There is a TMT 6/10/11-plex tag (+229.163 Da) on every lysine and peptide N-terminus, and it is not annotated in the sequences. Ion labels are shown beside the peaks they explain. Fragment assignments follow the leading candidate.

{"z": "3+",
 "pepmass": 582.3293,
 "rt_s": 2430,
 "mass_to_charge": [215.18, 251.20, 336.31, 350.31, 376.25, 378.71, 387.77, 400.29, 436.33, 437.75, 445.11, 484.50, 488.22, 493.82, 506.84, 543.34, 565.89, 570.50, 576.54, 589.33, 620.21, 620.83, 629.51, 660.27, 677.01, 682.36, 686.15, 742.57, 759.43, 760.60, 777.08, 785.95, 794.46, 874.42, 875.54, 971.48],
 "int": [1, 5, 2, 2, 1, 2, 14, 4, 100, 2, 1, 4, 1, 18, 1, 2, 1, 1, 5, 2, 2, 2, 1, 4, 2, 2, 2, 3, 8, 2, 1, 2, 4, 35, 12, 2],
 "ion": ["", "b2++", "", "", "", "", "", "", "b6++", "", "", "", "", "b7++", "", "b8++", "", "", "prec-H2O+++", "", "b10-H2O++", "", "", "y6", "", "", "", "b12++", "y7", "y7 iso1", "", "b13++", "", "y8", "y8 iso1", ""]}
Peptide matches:
- RDVVGN[Deamidated]DVATILSR, confident
Molecular formula: C71[13C]4H130N21[15N]O25
Intensity explained: 78%
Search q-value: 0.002
Protein: Actin-binding protein WASF2 (WASF2, Q9Y6W5)
Position in protein: 462-475
Neutral mass: 1743.966 Da
Residues the ladder does not order: R1-D2, V3-N6, A9-L12

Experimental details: The sample analysed here came from Homo sapiens. Biotin-labelled nuclear lysates enriched on streptavidin beads, on-bead LysC/trypsin digestion, TMT labelling, pooling, basic reversed-phase fractionation into 24 fractions; nanoLC on Accucore C18, Orbitrap Fusion with SPS-MS3 TMT quantification. Sample details: material: nuclear lysate; extract: streptavidin enrichment of biotin-tagged chromatin proteins. The protease used was trypsin. Spectra were recorded on LTQ Orbitrap using CID fragmentation. Expect fragment mass errors of up to 0.5 m/z.